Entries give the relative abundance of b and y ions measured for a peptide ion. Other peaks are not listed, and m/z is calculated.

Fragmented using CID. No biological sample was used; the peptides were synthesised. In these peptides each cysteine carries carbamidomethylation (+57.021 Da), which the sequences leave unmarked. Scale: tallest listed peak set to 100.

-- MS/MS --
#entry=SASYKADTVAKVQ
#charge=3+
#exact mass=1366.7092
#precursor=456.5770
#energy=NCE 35
1122.62, 1% y10; 1122.58, 1% b11; 994.48, 1% b10; 959.55, 1% y9; 923.45, 1% b9; 831.46, 1% y8; 824.38, 4% b8; 760.42, 1% y7; 723.33, 1% b7; 645.39, 2% y6;
640.85, 2% y12²⁺; 611.33, 1% b12²⁺; 608.30, 1% b6; 605.33, 100% y11²⁺; 561.81, 6% y10²⁺; 561.79, 6% b11²⁺; 544.35, 4% y5; 537.27, 1% b5; 497.75, 1% b10²⁺; 480.28, 1% y9²⁺;
462.23, 1% b9²⁺; 445.28, 65% y4; 416.23, 1% y8²⁺; 412.69, 2% b8²⁺; 409.17, 1% b4; 380.71, 1% y7²⁺; 374.24, 3% y3; 362.17, 1% b7²⁺; 323.20, 2% y6²⁺; 304.66, 1% b6²⁺;
272.68, 3% y5²⁺; 269.14, 1% b5²⁺; 246.14, 1% y2; 246.11, 1% b3; 223.14, 1% y4²⁺; 159.08, 6% b2; 147.08, 1% y1

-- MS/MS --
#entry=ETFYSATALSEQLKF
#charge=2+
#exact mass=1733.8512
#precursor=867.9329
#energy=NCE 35
1569.78, 1% b14; 1504.77, 4% y13; 1441.68, 78% b13; 1357.70, 13% y12; 1328.60, 16% b12; 1200.54, 9% b11; 1194.64, 42% y11; 1107.60, 26% y10; 1071.50, 16% b10; 1036.57, 55% y9;
984.47, 54% b9; 935.52, 46% y8; 871.38, 9% b8; 864.48, 1% y7; 803.41, 5% y14²⁺; 800.35, 17% b7; 751.40, 100% y6; 699.30, 45% b6; 679.35, 3% y12²⁺; 664.37, 43% y5;
628.26, 8% b5; 554.31, 4% y10²⁺; 541.23, 9% b4; 535.32, 17% y4; 468.26, 1% y8²⁺; 407.27, 10% y3; 378.17, 5% b3; 294.18, 29% y2

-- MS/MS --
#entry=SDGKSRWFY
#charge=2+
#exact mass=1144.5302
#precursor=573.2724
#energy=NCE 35
1058.51, 1% y8; 964.46, 3% b8; 943.48, 3% y7; 886.46, 1% y6; 817.40, 4% b7; 758.36, 28% y5; 671.33, 5% y4; 631.32, 4% b6; 529.76, 5% y8²⁺; 515.23, 1% y3;
482.74, 19% b8²⁺; 475.21, 2% b5; 472.24, 100% y7²⁺; 443.73, 3% y6²⁺; 409.20, 2% b7²⁺; 388.18, 1% b4; 379.68, 1% y5²⁺; 336.17, 1% y4²⁺; 329.15, 4% y2; 316.16, 1% b6²⁺;
260.09, 1% b3; 238.11, 1% b5²⁺; 203.07, 3% b2; 182.08, 2% y1

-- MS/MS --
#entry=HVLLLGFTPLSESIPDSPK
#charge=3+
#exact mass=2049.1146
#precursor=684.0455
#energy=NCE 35
1507.85, 1% b14; 1394.77, 1% b13; 1307.74, 1% b12; 1270.65, 1% y12; 1178.69, 1% b11; 1169.60, 19% y11; 1091.66, 4% b10; 1072.55, 6% y10; 978.58, 1% b9; 959.47, 15% y9;
907.50, 1% y17²⁺; 881.52, 54% b8; 872.44, 14% y8; 860.47, 1% b16²⁺; 850.96, 1% y16²⁺; 802.96, 2% b15²⁺; 794.42, 1% y15²⁺; 780.48, 19% b7; 743.39, 23% y7; 737.87, 5% y14²⁺;
709.36, 1% y13²⁺; 656.36, 23% y6; 635.83, 14% y12²⁺; 633.41, 9% b6; 589.85, 15% b11²⁺; 585.31, 63% y11²⁺; 576.39, 24% b5; 546.33, 10% b10²⁺; 543.28, 100% y5; 489.79, 3% b9²⁺;
480.24, 2% y9²⁺; 463.30, 2% b4; 446.22, 2% y4; 441.27, 25% b8²⁺; 436.72, 1% y8²⁺; 390.74, 3% b7²⁺; 372.20, 1% y7²⁺; 350.22, 1% b3; 331.20, 3% y3; 317.21, 1% b6²⁺;
272.14, 1% y5²⁺; 244.17, 3% y2; 237.13, 1% b2

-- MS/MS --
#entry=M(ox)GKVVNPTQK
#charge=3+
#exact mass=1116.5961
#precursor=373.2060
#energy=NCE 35
843.44, 1% b8; 785.45, 1% y7; 742.39, 1% b7; 686.38, 1% y6; 645.34, 11% b6; 587.31, 10% y5; 531.30, 18% b5; 485.79, 22% y9²⁺; 473.27, 100% y4; 457.28, 5% y8²⁺;
432.23, 4% b4; 422.22, 3% b8²⁺; 393.23, 2% y7²⁺; 376.22, 3% y3; 343.70, 2% y6²⁺; 333.16, 1% b3; 323.17, 41% b6²⁺; 294.16, 13% y5²⁺; 275.17, 2% y2; 266.15, 5% b5²⁺;
237.14, 53% y4²⁺; 216.62, 1% b4²⁺; 205.06, 1% b2; 188.61, 1% y3²⁺; 167.08, 1% b3²⁺; 147.11, 2% y1

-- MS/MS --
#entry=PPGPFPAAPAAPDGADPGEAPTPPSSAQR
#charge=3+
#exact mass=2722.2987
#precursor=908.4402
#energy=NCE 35
1981.93, 6% b22; 1783.83, 8% b20; 1749.80, 2% y18; 1712.79, 16% b19; 1652.75, 1% y17; 1537.72, 1% y16; 1429.67, 89% b16; 1409.67, 6% y14; 1314.65, 12% b15; 1313.63, 1% y28²⁺;
1294.64, 16% y13; 1243.61, 6% b14; 1236.59, 1% y26²⁺; 1197.59, 5% y12; 1188.07, 4% y25²⁺; 1186.59, 5% b13; 1140.56, 10% y11; 1011.52, 59% y10; 994.97, 5% y21²⁺; 974.51, 77% b11;
940.48, 100% y9; 875.41, 42% y18²⁺; 843.43, 8% y8; 832.44, 9% b9; 826.88, 4% y17²⁺; 769.37, 6% y16²⁺; 742.38, 82% y7; 735.38, 19% b8; 705.34, 9% y14²⁺; 664.35, 4% b7;
647.82, 88% y13²⁺; 645.33, 12% y6; 599.30, 24% y12²⁺; 593.31, 2% b6; 548.28, 5% y5; 506.26, 24% y10²⁺; 496.26, 33% b5; 470.75, 18% y9²⁺; 461.25, 5% y4; 422.22, 2% y8²⁺;
374.21, 3% y3; 371.70, 13% y7²⁺; 349.19, 3% b4; 323.17, 1% y6²⁺; 303.18, 1% y2

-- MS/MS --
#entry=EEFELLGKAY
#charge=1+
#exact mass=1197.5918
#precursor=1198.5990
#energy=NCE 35
1069.56, 3% y9; 1017.53, 100% b9; 946.49, 15% b8; 940.51, 10% y8; 818.39, 14% b7; 793.45, 2% y7; 761.37, 24% b6; 664.40, 6% y6; 648.29, 12% b5; 551.32, 6% y5;
535.20, 2% b4; 438.23, 4% y4; 406.16, 2% b3; 381.21, 2% y3

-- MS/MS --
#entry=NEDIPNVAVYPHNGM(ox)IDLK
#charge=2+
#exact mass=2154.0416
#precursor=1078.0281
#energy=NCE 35
1911.96, 1% y17; 1895.86, 10% b17; 1796.94, 1% y16; 1683.85, 21% y15; 1667.75, 7% b15; 1586.80, 4% y14; 1520.71, 2% b14; 1472.76, 7% y13; 1463.69, 3% b13; 1373.69, 38% y12;
1349.65, 1% b12; 1302.65, 26% y11; 1212.59, 2% b11; 1203.58, 63% y10; 1115.54, 16% b10; 1040.52, 68% y9; 1021.01, 15% y18²⁺; 1004.98, 12% b18²⁺; 956.49, 10% y17²⁺; 952.47, 23% b9;
943.47, 18% y8; 890.92, 24% b16²⁺; 853.41, 9% b8; 842.43, 100% y15²⁺; 834.38, 13% b15²⁺; 806.41, 7% y7; 782.37, 13% b7; 760.86, 6% b14²⁺; 736.88, 5% y13²⁺; 732.35, 2% b13²⁺;
692.36, 12% y6; 687.35, 9% y12²⁺; 683.30, 6% b6; 675.33, 4% b12²⁺; 651.83, 6% y11²⁺; 635.34, 5% y5; 602.29, 5% y10²⁺; 569.26, 4% b5; 488.31, 1% y4; 472.20, 7% b4;
375.22, 7% y3; 359.12, 10% b3

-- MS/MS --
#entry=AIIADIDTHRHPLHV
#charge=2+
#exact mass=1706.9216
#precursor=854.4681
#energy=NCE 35
1523.81, 2% y13; 1453.79, 17% b13; 1410.72, 4% y12; 1340.71, 4% b12; 1339.69, 3% y11; 1243.65, 67% b11; 1224.66, 6% y10; 1111.58, 9% y9; 1106.60, 31% b10; 996.55, 38% y8;
950.49, 11% b9; 895.50, 11% y7; 813.44, 2% b8; 795.93, 100% b14²⁺; 762.41, 12% y13²⁺; 758.44, 22% y6; 727.40, 21% b13²⁺; 712.39, 8% b7; 705.87, 4% y12²⁺; 670.35, 13% y11²⁺;
622.33, 8% b11²⁺; 612.83, 24% y10²⁺; 602.34, 8% y5; 597.36, 6% b6; 556.29, 2% y9²⁺; 498.78, 6% y8²⁺; 484.28, 8% b5; 465.28, 20% y4; 448.25, 1% y7²⁺; 369.25, 2% b4;
368.23, 5% y3; 298.21, 3% b3; 255.15, 9% y2

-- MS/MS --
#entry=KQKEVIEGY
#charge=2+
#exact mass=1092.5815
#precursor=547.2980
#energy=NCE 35
965.49, 52% y8; 912.51, 15% b8; 855.49, 53% b7; 837.44, 34% y7; 726.45, 100% b6; 709.34, 25% y6; 613.37, 36% b5; 580.30, 10% y5; 514.30, 26% b4; 483.25, 5% y8²⁺;
481.23, 26% y4; 456.76, 82% b8²⁺; 428.25, 45% b7²⁺; 419.22, 22% y7²⁺; 385.26, 7% b3; 368.15, 24% y3; 363.73, 7% b6²⁺; 307.19, 1% b5²⁺; 257.16, 7% b2; 239.10, 55% y2;
182.08, 51% y1

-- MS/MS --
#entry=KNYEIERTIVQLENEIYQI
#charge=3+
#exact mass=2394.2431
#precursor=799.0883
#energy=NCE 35
1618.88, 1% y13; 1487.82, 1% b12; 1462.78, 1% y12; 1374.74, 1% b11; 1361.73, 1% y11; 1248.65, 1% y10; 1246.68, 1% b10; 1149.58, 3% y9; 1147.61, 1% b9; 1132.58, 29% b18²⁺;
1077.06, 3% y17²⁺; 1068.55, 58% b17²⁺; 1034.53, 1% b8; 1021.52, 2% y8; 995.53, 1% y16²⁺; 987.02, 100% b16²⁺; 933.48, 1% b7; 931.01, 18% y15²⁺; 930.48, 18% b15²⁺; 908.44, 1% y7;
874.46, 1% y14²⁺; 865.96, 2% b14²⁺; 809.94, 1% y13²⁺; 808.94, 4% b13²⁺; 779.39, 3% y6; 777.38, 6% b6; 744.41, 8% b12²⁺; 687.87, 7% b11²⁺; 665.35, 1% y5; 648.34, 2% b5;
623.84, 10% b10²⁺; 574.31, 4% b9²⁺; 536.31, 1% y4; 535.25, 1% b4; 467.24, 1% b7²⁺; 423.22, 4% y3; 406.21, 3% b3; 389.19, 1% b6²⁺; 260.16, 2% y2; 243.15, 2% b2

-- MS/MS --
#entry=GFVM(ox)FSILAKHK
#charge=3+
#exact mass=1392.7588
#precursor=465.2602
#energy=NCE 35
982.51, 1% b9; 943.57, 1% y8; 911.47, 1% b8; 798.39, 1% b7; 796.50, 1% y7; 709.47, 1% y6; 685.30, 1% b6; 668.88, 2% y11²⁺; 624.33, 2% b11²⁺; 598.27, 1% b5;
596.39, 12% y5; 595.34, 100% y10²⁺; 545.81, 20% y9²⁺; 483.30, 1% y4; 472.29, 3% y8²⁺; 451.20, 3% b4; 412.27, 4% y3; 398.76, 2% y7²⁺; 355.24, 1% y6²⁺; 304.17, 4% b3;
298.70, 1% y5²⁺; 284.17, 2% y2; 242.16, 1% y4²⁺; 205.10, 12% b2; 147.11, 1% y1

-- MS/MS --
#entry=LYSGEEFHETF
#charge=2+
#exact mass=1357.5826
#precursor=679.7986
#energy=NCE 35
1245.51, 4% y10; 1193.51, 12% b10; 1092.46, 6% b9; 1082.44, 100% y9; 995.41, 20% y8; 963.42, 5% b8; 938.39, 5% y7; 826.36, 4% b7; 809.35, 17% y6; 623.26, 11% y10²⁺;
597.26, 43% b10²⁺; 550.25, 5% b5; 546.74, 2% b9²⁺; 541.72, 11% y9²⁺; 533.24, 30% y4; 498.21, 2% y8²⁺; 482.21, 1% b8²⁺; 421.21, 1% b4; 405.18, 1% y6²⁺; 396.18, 3% y3;
364.19, 8% b3; 277.15, 25% b2; 267.13, 6% y2

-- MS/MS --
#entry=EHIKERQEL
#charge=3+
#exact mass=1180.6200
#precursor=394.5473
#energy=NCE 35
802.44, 1% y6; 674.35, 4% y5; 637.33, 1% b5; 545.30, 8% y4; 526.80, 23% y8²⁺; 525.77, 59% b8²⁺; 508.29, 11% b4; 461.25, 2% b7²⁺; 458.27, 100% y7²⁺; 401.72, 59% y6²⁺;
397.22, 1% b6²⁺; 380.19, 4% b3; 337.68, 1% y5²⁺; 319.17, 2% b5²⁺; 273.16, 1% y4²⁺; 267.11, 6% b2; 261.14, 2% y2; 254.65, 1% b4²⁺; 134.06, 1% b2²⁺; 132.10, 12% y1